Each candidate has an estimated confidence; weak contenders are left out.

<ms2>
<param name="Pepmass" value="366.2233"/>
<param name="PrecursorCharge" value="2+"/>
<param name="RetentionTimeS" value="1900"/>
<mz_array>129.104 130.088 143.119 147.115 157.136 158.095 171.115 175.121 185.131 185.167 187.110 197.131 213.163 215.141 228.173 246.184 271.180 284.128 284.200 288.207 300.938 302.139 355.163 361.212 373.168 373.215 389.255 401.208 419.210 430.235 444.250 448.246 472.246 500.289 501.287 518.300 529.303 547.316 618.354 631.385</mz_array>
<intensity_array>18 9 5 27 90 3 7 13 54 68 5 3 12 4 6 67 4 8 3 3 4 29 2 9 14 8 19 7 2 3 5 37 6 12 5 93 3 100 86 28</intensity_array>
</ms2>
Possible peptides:
1. LAVSDVK: confident, 99%
Mass error: +13.0 ppm
Bonds covered: 6 of 6
Order taken from the database: none
Explained peaks: 129.104 -> y(1)-H2O+, 130.088 -> y(1)-NH3+, 143.119 -> int. AV-CO, 147.115 -> y(1)+, 157.136 -> a(2)+, 171.115 -> int. AV, 185.131 -> b(2)+, 187.110 -> int. VS, 228.173 -> y(2)-H2O+, 246.184 -> y(2)+, 284.128 -> int. VSD-H2O, 284.200 -> b(3)+, 302.139 -> int. VSD, 361.212 -> y(3)+, 401.208 -> int. VSDV, 430.235 -> y(4)-H2O+, 448.246 -> y(4)+, 529.303 -> y(5)-H2O+, 547.316 -> y(5)+, 618.354 -> y(6)+

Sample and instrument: Conditions of this sample: material: bacterial cells; medium: meat simulation medium; time: exponential growth phase. Digestion enzyme: trypsin. The mass spectrometer used was Q Exactive HF-X, with HCD as the fragmentation method.